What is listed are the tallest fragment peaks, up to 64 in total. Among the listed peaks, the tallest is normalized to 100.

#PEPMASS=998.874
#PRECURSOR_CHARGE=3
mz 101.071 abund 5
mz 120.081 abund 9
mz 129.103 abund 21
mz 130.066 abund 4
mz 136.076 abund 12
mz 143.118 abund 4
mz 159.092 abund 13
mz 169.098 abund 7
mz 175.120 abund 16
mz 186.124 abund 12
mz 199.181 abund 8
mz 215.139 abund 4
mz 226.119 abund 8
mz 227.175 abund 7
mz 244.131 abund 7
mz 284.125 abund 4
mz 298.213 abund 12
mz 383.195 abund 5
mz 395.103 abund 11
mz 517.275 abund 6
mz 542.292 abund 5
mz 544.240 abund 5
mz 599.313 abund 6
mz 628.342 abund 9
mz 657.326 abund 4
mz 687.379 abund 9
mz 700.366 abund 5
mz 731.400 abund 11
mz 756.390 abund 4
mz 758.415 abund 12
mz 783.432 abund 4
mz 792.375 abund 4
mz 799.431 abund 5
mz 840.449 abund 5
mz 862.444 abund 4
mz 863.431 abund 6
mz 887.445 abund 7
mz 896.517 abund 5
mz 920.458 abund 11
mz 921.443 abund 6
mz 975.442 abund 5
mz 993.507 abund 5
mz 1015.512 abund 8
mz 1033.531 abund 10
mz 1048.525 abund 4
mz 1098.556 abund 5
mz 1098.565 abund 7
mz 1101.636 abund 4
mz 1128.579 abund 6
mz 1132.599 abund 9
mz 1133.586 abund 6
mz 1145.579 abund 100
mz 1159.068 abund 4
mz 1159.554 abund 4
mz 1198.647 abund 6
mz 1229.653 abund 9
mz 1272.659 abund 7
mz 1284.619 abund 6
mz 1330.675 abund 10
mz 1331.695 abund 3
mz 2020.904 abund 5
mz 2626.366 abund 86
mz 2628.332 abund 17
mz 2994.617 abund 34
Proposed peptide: GIDKQGALLLEQDGIIK(+57.02)PWMGGEISLR
Confidence: low
Ion assignments: 101.07 -> imm(Q), 143.12 -> a(2), 159.09 -> imm(W), 175.12 -> y(1), 298.21 -> int ALL, 542.29 -> b(5), 599.31 -> b(6), 657.33 -> y(11)-NH3++, 731.40 -> y(7), 783.43 -> b(8), 862.44 -> y(8), 896.52 -> b(9), 920.46 -> y(16)-NH3++, 993.51 -> y(17)++, 1048.53 -> y(9), 1132.60 -> b(20)++, 1145.58 -> y(10), 1198.65 -> y(21)++, 1330.68 -> y(11), 2994.62 -> precursor

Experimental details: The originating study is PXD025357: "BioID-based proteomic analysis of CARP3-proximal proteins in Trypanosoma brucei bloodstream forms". Sample: Trypanosoma brucei. Sample details: material: cells; time: bloodstream form. For digestion, trypsin was used. Instrument | Q Exactive. Peaks come from MaxQuant's processed lists, in which most multiply charged fragments are given as 1+.